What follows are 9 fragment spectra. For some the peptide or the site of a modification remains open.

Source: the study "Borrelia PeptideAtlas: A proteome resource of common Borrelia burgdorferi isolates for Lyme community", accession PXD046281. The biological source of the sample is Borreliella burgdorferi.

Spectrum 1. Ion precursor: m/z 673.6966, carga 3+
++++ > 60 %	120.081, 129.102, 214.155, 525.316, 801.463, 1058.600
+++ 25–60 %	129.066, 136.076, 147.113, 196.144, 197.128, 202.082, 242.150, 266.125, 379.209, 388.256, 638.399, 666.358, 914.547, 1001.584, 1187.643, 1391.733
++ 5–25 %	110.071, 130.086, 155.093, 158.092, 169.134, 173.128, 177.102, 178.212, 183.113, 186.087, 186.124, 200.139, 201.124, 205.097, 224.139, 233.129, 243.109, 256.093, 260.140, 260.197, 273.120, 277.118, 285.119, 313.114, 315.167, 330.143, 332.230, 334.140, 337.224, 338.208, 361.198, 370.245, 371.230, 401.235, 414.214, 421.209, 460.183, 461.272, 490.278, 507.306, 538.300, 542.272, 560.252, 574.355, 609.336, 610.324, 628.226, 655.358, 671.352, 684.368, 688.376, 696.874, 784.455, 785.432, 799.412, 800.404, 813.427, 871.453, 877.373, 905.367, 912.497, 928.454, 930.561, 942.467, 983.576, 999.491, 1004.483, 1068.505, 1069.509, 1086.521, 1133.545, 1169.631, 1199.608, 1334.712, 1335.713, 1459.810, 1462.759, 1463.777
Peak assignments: 110.07 H immonium; 120.08 F immonium; 129.07 int. AG; 129.10 y(1)-H2O; 130.09 y(1)-NH3; 136.08 Y immonium; 147.11 y(1); 158.09 int. NA-CO; 173.13 int. IS-CO; 177.10 int. GF-CO; 183.11 int. IS-H2O; 186.09 int. NA; 201.12 int. IS; 202.08 int. SN; 205.10 int. GF; 214.16 a(2); 224.14 b(2)-H2O; 242.15 b(2); 243.11 int. NAG; 260.20 y(2); 266.13 int. HQ; 273.12 int. SNA; 277.12 int. FE; 315.17 int. ISN; 330.14 int. SNAG; 334.14 int. GFE; 337.22 b(3)-H2O; 338.21 b(3)-NH3; 370.25 y(3)-H2O; 371.23 y(3)-NH3; 379.21 int. IHQ; 388.26 y(3); 401.24 y(6)^2+; 414.21 int. YIH; 421.21 int. GSIY; 507.31 y(4)-H2O; 525.32 y(4); 538.30 b(5)-H2O; 542.27 int. YIHQ; 609.34 b(6)-H2O; 610.32 b(6)-NH3; 638.40 y(5); 666.36 b(7)-H2O; 684.37 b(7); 801.46 y(6); 813.43 b(8)-H2O; 914.55 y(7); 942.47 b(9)-H2O; 983.58 y(8)-H2O; 999.49 b(10)-H2O; 1001.58 y(8); 1058.60 y(9); 1086.52 b(11)-H2O; 1169.63 y(10)-H2O; 1187.64 y(10); 1199.61 b(12)-H2O; 1334.71 y(11); 1335.71 y(11) isotope; 1391.73 y(12); 1462.76 y(13); 1463.78 y(13) isotope
Best candidate: QIISNAGFEGSIYIHQIK at M+1
Match probability: 90%
Measured neutral mass: 2018.068 Da (M+1 peak)

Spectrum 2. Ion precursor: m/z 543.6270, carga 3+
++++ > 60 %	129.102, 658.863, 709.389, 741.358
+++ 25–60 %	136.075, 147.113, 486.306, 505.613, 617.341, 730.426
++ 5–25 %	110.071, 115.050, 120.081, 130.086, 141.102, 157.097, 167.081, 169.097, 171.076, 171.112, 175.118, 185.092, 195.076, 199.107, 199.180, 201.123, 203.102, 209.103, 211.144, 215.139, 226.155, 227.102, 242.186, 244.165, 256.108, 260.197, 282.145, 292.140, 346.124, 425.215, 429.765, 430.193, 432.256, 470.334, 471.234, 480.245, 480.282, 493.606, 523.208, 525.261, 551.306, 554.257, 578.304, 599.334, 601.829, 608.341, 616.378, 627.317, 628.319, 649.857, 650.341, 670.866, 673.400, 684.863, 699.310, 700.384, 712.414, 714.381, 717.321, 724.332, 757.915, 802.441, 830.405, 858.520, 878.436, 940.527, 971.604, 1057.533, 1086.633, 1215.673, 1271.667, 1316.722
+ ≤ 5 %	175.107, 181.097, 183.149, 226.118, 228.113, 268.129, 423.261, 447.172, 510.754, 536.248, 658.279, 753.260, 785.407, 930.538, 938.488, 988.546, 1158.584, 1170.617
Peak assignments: 110.07 H immonium; 129.10 y(1)-H2O; 130.09 y(1)-NH3; 136.08 Y immonium; 147.11 y(1); 171.11 int. PT-CO; 175.11 int. TT-CO; 181.10 int. PT-H2O; 185.09 int. TT-H2O; 199.11 int. PT; 203.10 int. TT; 242.19 y(2)-H2O; 260.20 y(2); 346.12 int. TED; 423.26 y(3); 429.77 y(7)^2+; 447.17 int. TTED; 471.23 int. LHGY; 480.28 y(4); 486.31 y(8)^2+; 505.61 y(13)^3+; 599.33 y(10)-H2O^2+; 608.34 y(10)^2+; 617.34 y(5); 649.86 y(11)-H2O^2+; 658.86 y(11)^2+; 700.38 y(12)-H2O^2+; 709.39 y(12)^2+; 730.43 y(6); 757.92 y(13)^2+; 858.52 y(7); 971.60 y(8); 1086.63 y(9); 1215.67 y(10); 1316.72 y(11)
Best candidate: [Acetyl]-APTTEDLKLHGYLK at M+1
Match probability: 99%
Measured neutral mass: 1627.859 Da (M+1 peak)

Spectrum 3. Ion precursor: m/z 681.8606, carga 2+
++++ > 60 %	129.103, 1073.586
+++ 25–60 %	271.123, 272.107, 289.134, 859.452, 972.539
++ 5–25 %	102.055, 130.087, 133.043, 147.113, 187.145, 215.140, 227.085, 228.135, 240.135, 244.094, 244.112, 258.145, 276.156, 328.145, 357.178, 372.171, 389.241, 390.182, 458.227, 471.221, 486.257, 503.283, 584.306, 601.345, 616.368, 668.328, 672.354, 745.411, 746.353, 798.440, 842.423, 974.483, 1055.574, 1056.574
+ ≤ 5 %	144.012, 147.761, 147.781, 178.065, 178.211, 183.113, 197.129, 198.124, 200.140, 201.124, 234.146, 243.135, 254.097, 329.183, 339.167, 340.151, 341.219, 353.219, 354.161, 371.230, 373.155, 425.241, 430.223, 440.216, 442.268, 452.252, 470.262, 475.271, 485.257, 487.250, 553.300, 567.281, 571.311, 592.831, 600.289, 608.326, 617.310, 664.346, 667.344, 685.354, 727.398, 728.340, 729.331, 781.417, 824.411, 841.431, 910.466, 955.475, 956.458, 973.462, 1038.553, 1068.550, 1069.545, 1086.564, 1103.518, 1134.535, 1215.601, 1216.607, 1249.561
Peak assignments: 102.06 E immonium; 129.10 y(1)-H2O; 130.09 y(1)-NH3; 133.04 a(1); 147.11 y(1); 187.15 int. TL-CO; 197.13 int. TL-H2O; 200.14 int. LN-CO; 215.14 int. TL; 228.14 int. LN; 243.14 int. EL; 244.09 int. NE; 258.15 y(2)-H2O; 271.12 b(2)-H2O; 272.11 b(2)-NH3; 276.16 y(2); 289.13 b(2); 329.18 int. TLN; 339.17 int. LNE-H2O; 341.22 int. LNL; 357.18 int. LNE; 371.23 y(3)-H2O; 372.17 b(3)-H2O; 373.16 b(3)-NH3; 389.24 y(3); 390.18 b(3); 430.22 b(7)^2+; 458.23 int. TLNE; 470.26 int. LNEL; 471.22 int. NELN; 485.26 b(4)-H2O; 592.83 y(10)-NH3^2+; 601.35 y(10)^2+; 616.37 y(5); 617.31 b(5); 672.35 precursor-H2O^2+; 727.40 y(6)-H2O; 728.34 b(6)-H2O; 729.33 b(6)-NH3; 745.41 y(6); 746.35 b(6); 841.43 b(7)-H2O; 842.42 b(7)-H2O isotope; 955.48 b(8)-H2O; 956.46 b(8)-NH3; 972.54 y(8); 1055.57 y(9)-H2O; 1056.57 y(9)-H2O isotope; 1068.55 b(9)-H2O; 1069.55 b(9)-NH3; 1073.59 y(9); 1086.56 b(9); 1215.60 b(10); 1216.61 b(10) isotope
Best candidate: C[Carbamidomethyl]KTLNELNLEK at M+1
Match probability: 99%
Measured neutral mass: 1361.707 Da (M+1 peak)

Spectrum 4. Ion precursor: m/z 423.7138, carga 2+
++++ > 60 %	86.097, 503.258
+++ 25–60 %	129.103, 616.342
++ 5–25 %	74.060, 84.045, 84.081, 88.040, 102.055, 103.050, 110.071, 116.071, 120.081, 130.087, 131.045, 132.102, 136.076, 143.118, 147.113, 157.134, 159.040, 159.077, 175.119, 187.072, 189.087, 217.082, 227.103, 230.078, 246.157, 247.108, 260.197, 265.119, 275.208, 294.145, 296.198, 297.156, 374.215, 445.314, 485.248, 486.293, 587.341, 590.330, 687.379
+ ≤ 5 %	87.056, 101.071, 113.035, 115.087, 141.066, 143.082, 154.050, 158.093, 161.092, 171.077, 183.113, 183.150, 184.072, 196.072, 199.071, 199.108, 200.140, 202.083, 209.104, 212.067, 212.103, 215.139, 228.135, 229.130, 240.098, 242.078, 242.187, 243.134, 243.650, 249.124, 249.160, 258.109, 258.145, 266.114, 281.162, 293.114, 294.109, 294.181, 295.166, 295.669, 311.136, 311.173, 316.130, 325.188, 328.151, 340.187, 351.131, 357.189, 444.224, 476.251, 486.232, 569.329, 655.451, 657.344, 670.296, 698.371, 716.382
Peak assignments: 84.05 E-H2O immonium; 86.10 L/I immonium; 88.04 D immonium; 101.07 Q immonium; 102.06 E immonium; 158.09 y(1)-NH3; 175.12 y(1); 229.13 y(2)-NH3; 246.16 y(2); 357.19 y(3)-NH3; 374.22 y(3); 485.25 y(4)-H2O; 486.23 y(4)-NH3; 503.26 y(4); 616.34 y(5); 687.38 y(6)
Best candidate: [Acetyl]-DALEQAR at M+2
Match probability: 99%
Measured neutral mass: 845.413 Da (M+2 peak)

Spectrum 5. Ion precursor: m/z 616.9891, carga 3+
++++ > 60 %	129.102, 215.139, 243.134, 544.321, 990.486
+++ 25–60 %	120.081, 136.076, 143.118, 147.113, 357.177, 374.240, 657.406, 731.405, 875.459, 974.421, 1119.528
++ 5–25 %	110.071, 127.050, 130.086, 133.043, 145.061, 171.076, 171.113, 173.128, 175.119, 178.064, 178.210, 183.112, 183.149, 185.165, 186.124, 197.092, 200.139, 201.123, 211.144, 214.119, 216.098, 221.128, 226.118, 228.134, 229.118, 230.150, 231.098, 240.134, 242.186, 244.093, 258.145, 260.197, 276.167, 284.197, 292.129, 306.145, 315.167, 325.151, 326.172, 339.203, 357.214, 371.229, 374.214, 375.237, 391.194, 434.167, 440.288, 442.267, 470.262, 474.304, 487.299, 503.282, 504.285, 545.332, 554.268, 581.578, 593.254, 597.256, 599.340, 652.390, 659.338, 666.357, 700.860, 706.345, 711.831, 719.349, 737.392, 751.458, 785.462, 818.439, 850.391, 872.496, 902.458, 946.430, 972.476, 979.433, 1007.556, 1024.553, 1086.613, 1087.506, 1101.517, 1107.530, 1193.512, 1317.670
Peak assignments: no assignments
Best candidate: not identified
Measured neutral mass: 1847.945 Da

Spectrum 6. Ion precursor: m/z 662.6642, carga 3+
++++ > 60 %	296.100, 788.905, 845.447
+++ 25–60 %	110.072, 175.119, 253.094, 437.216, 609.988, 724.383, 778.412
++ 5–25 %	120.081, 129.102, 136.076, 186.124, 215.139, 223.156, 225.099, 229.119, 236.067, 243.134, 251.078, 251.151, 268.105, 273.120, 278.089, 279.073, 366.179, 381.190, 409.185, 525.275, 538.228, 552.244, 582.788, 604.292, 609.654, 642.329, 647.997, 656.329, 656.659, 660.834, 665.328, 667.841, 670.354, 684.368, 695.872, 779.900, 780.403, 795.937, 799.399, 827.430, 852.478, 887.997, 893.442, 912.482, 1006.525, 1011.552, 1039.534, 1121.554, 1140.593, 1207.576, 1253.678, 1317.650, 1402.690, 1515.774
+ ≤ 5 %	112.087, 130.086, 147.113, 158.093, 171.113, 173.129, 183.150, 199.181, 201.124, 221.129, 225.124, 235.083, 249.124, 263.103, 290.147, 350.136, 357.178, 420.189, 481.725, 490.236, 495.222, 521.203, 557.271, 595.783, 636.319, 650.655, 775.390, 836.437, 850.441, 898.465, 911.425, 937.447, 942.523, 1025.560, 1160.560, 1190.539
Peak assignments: 110.07 H immonium; 112.09 R-NH3 immonium; 120.08 F immonium; 158.09 y(1)-NH3; 171.11 int. LG; 175.12 y(1); 201.12 int. DL-CO; 215.14 int. LE-CO; 223.16 int. HL-CO; 225.12 int. LE-H2O; 229.12 int. DL; 243.13 int. LE; 251.15 int. HL; 263.10 int. DF; 273.12 y(2)-NH3; 290.15 y(2); 420.19 y(3)-NH3; 437.22 y(3); 552.24 y(4); 609.65 y(15)^3+; 609.99 y(15)^3+ isotope; 656.33 precursor-NH3^3+; 656.66 precursor-NH3^3+ isotope; 665.33 y(5); 667.84 y(11)^2+; 724.38 y(12)^2+; 778.41 y(6); 779.90 y(13)-H2O^2+; 780.40 y(13)-H2O^2+ isotope; 788.91 y(13)^2+; 836.44 y(14)-H2O^2+; 845.45 y(14)^2+; 893.44 y(7); 1006.53 y(8); 1121.55 y(9); 1317.65 y(11)-NH3
Best candidate: [Acetyl]-DHLELGRDLDLLDFDR at M+2
Match probability: 99%
Measured neutral mass: 1984.971 Da (M+2 peak)

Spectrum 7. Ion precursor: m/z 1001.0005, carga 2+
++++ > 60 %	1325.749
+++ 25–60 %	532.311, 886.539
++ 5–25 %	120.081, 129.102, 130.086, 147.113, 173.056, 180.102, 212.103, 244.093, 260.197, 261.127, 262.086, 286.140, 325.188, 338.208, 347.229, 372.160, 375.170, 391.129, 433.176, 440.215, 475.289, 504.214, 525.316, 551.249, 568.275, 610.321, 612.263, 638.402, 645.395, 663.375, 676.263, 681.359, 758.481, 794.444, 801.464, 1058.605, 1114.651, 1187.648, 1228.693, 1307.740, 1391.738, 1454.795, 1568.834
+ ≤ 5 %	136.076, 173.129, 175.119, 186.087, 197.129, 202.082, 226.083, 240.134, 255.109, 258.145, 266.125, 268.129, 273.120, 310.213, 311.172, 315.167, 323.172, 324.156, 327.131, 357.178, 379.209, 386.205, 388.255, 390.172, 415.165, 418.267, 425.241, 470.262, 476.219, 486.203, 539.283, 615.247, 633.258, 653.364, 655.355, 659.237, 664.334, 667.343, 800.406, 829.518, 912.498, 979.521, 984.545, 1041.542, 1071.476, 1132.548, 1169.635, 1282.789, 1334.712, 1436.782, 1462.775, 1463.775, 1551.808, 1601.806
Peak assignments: 129.10 y(1)-H2O; 130.09 y(1)-NH3; 147.11 y(1); 186.09 int. GGA; 244.09 int. DGA; 260.20 y(2); 273.12 int. GGAS; 286.14 int. IDG; 325.19 int. PNI; 347.23 y(3); 357.18 int. IDGA; 418.27 y(4); 440.22 int. PNID; 475.29 y(5); 532.31 y(6); 568.28 int. PNIDGA; 645.40 y(7); 663.38 y(14)^2+; 758.48 y(8); 829.52 y(9); 886.54 y(10); 984.55 y(11)-NH3; 1114.65 y(12); 1228.69 y(13); 1307.74 y(14)-H2O; 1325.75 y(14); 1436.78 y(15)-H2O; 1454.80 y(15); 1551.81 y(16)-H2O
Best candidate: [Acetyl]-ELM[Oxidation]N[Deamidated]EPNIDGALIGGASLK
Match probability: 60%
Also possible: [Acetyl]-ELM[Oxidation]NEPNIDGALIGGASLK at M+1 30%
Deamidation and a 13C precursor both add about 1 Da.
Measured neutral mass: 1999.986 Da

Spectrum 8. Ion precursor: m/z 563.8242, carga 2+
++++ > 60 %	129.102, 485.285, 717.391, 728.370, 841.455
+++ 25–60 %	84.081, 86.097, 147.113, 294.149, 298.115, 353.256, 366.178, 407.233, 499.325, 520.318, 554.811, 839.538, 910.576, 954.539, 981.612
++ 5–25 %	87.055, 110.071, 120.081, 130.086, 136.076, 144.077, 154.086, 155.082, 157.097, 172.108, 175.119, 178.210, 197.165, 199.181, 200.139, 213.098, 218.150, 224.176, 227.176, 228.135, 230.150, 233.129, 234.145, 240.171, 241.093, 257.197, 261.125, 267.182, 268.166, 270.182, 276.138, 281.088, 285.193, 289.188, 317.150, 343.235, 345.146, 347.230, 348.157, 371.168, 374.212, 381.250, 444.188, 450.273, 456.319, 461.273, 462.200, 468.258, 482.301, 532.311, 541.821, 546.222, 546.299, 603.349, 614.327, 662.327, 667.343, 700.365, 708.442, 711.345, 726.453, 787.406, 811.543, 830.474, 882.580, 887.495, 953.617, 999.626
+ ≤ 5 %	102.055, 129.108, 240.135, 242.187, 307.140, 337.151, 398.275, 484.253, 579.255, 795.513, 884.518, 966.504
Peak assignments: no assignments
Best candidate: not identified
Measured neutral mass: 1125.634 Da

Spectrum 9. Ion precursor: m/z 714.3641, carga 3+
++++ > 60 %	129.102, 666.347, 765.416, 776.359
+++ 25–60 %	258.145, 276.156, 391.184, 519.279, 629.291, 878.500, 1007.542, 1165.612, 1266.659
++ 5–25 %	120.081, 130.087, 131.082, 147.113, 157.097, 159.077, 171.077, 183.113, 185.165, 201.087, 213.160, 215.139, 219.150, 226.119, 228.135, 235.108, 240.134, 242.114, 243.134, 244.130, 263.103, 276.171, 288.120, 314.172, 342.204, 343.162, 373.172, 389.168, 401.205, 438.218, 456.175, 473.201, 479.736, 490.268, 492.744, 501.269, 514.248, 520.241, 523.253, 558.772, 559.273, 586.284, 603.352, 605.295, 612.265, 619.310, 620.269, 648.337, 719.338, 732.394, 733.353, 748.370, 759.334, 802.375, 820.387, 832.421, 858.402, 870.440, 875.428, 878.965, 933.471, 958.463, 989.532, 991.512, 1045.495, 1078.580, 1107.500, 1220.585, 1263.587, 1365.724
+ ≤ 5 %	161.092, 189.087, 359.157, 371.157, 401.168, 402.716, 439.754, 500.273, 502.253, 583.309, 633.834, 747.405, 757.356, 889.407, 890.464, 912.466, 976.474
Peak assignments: 120.08 F immonium; 129.10 y(1)-H2O; 130.09 y(1)-NH3; 131.08 int. SA-CO; 147.11 y(1); 159.08 int. SA; 161.09 int. TS-CO; 171.08 int. TS-H2O; 185.17 int. IV-CO; 189.09 int. TS; 201.09 int. AE; 213.16 int. IV; 235.11 int. DF-CO; 243.13 a(2); 244.13 int. DK; 258.15 y(2)-H2O; 263.10 int. DF; 276.16 y(2); 276.17 int. FK; 288.12 int. SAE; 314.17 int. AEI; 342.20 int. EIV; 359.16 int. N[Deamidated]DK; 373.17 y(3)-H2O; 389.17 int. TSAE; 391.18 y(3); 401.21 int. SAEI; 439.75 y(7)^2+; 490.27 int. KDFV; 501.27 y(4)-H2O; 502.25 y(4)-NH3; 514.25 b(4); 519.28 y(4); 520.24 int. FKDE; 583.31 y(10)^2+; 633.83 y(11)^2+; 648.34 y(5)-H2O; 666.35 y(5); 747.41 y(6)-H2O; 765.42 y(6); 878.50 y(7); 933.47 b(16)^2+; 958.46 b(8)-H2O; 989.53 y(8)-H2O; 1007.54 y(8); 1045.50 b(9)-H2O; 1078.58 y(9); 1165.61 y(10); 1263.59 b(11); 1266.66 y(11); 1365.72 y(12)
Best candidate: [Acetyl]-LN[Deamidated]DKDFVTSAEIVFKDEK
Match probability: 99%
Measured neutral mass: 2140.070 Da